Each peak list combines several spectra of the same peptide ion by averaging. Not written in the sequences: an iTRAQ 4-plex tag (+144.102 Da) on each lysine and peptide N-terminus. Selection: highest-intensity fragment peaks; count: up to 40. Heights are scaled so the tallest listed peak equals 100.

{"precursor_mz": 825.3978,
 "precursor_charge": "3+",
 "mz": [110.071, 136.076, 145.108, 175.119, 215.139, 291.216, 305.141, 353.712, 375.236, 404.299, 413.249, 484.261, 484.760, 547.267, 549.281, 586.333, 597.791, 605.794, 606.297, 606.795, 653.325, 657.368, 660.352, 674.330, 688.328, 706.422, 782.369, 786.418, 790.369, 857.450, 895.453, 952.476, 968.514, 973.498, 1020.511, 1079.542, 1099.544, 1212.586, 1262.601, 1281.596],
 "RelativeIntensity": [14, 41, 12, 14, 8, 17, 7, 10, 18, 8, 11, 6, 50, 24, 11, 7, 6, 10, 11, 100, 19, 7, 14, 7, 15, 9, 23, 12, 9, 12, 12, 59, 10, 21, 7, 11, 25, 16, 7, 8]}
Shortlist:
* KSMAFDEDYFGLEYDLSR 99%
Formula: C106[13C]6H164N24[15N]2O35S; Monoisotopic mass: 2473.1715 Da; Intensity explained: 69%; Bonds covered: 11 of 17; Organism: Plasmodium falciparum; Order not shown by the fragments: K1-A4, F5-D6, Y14-D15, L16-S17
Explained peaks:
m/z 175.119: y1
m/z 375.236: y3
m/z 653.325: y5
m/z 782.369: y6
m/z 895.453: y7
m/z 952.476: y8
m/z 1099.544: y9
m/z 1262.601: y10
m/z 706.422: b4
m/z 353.712: b4(2+)
m/z 968.514: b6
m/z 484.760: b6(2+)
m/z 549.281: b7(2+)
m/z 1212.586: b8
m/z 606.795: b8(2+)
m/z 688.328: b9(2+)
m/z 790.369: b11(2+)
m/z 1079.542: b7-H2O
m/z 597.791: b8-H2O(2+)
m/z 136.076: immonium Y
m/z 145.108: intact tag

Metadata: Source organism: Plasmodium falciparum. Tandem mass spectra were obtained by HCD.